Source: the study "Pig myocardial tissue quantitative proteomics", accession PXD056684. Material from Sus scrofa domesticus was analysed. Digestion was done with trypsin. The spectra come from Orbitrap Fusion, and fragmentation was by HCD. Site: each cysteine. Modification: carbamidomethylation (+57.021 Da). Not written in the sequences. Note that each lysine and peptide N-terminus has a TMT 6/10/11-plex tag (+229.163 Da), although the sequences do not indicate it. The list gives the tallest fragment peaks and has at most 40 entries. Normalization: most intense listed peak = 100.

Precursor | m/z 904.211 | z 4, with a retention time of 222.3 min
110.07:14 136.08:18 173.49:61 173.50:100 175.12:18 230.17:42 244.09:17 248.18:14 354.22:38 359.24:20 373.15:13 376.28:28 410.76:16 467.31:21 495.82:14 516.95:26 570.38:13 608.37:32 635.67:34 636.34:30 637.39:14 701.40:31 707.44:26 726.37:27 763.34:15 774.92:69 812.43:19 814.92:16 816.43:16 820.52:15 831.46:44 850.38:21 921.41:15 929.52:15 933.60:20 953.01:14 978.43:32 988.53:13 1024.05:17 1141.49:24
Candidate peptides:
1. VLGAHIIGPGAGEM(ox)INEAALALEYGASCEDIAR - 0.99
Modifications: oxidation on M14 | Monoisotopic mass: 3612.8119 Da | Matched intensity: 60% | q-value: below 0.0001 | Observed mass: 3612.815 Da | Order taken from the database: V1-A4, P9-A11, G12-E13, N16-E17, L20-E23, C28-D30, I31-A32
Marked peaks: b(14)^2+ = 774.92; b(15)^2+ = 831.46; whole tag = 230.17; b(5)^2+ = 354.22; b(11)^2+ = 608.37; y(9) = 978.43; b(13)^2+ = 701.40; b(5) = 707.44; y(10) = 1141.49; y(7) = 850.38; b(7)^2+ = 467.31; b(7) = 933.60; y(3) = 359.24; y(1) = 175.12; immonium Y = 136.08; b(19)^2+ = 1024.05; int NE = 244.09; b(6)^2+ = 410.76; y(8) = 921.41; y(6) = 763.34; b(6) = 820.52; b(8)^2+ = 495.82; immonium H = 110.07; b(17)^2+ = 953.01; b(4) = 570.38; b(18)^2+ = 988.53